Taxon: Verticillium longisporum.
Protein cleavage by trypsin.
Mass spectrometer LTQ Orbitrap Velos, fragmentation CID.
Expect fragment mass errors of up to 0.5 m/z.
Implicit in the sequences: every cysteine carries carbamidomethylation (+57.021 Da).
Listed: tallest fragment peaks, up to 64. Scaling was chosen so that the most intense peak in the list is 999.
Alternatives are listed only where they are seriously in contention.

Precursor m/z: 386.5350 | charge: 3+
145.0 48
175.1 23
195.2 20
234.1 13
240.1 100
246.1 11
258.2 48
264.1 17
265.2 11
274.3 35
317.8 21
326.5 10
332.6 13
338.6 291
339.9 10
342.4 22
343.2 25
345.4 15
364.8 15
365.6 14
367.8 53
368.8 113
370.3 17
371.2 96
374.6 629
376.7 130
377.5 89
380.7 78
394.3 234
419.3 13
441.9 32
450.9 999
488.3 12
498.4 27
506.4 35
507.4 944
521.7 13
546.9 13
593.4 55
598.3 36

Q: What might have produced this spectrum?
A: {"GSLIGHSSGNTK": "firm, 99%"}

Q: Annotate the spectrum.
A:
b2: 145.0
b3-H2O: 240.1
b3: 258.2
b6-H2O(2+): 274.3
b7-H2O(2+): 317.8
y10(3+): 338.6
b4: 371.2
p-H2O(3+): 380.7
y8(2+): 394.3
y9(2+): 450.9
y10(2+): 507.4
y6: 593.4